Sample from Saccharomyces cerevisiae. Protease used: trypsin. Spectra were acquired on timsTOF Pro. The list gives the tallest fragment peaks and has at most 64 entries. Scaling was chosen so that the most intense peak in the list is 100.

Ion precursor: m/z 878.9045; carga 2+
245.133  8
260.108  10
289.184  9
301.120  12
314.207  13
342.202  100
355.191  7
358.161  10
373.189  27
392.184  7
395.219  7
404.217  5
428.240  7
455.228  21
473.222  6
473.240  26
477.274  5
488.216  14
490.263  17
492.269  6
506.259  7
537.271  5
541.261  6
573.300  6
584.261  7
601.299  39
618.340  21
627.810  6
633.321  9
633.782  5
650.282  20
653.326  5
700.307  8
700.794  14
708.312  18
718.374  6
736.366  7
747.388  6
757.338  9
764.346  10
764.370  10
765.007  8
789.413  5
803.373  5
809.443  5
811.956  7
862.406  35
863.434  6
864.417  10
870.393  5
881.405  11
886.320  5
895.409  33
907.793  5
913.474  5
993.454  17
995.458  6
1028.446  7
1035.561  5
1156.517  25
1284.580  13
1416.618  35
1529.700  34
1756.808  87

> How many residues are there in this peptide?
15 residues long.

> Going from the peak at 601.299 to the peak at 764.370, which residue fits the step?
Between the peaks lies a gap of 163.071, matching tyrosine (Y), for which the residue mass is 163.063.

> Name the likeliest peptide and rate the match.
#1 LDIMQYMDELTDAAK (0.99)

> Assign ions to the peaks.
289.184 = y3, 404.217 = y4, 618.340 = y6, 747.388 = y7, 862.406 = y8, 993.454 = y9, 1156.517 = y10, 1284.580 = y11, 708.312 = y12++, 342.202 = b3, 473.240 = b4, 601.299 = b5, 764.370 = b6, 895.409 = b7, 633.782 = y11-H2O++, 455.228 = b4-H2O, 314.207 = a3, 736.366 = a6, 870.393 = precursor-NH3++, 1756.808 = precursor, 245.133 = internal IM, 260.108 = internal MQ, 358.161 = internal DEL, 373.189 = internal IMQ, 488.216 = internal DIMQ

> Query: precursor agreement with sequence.
Computed m/z 878.9102, giving -6.5 ppm error.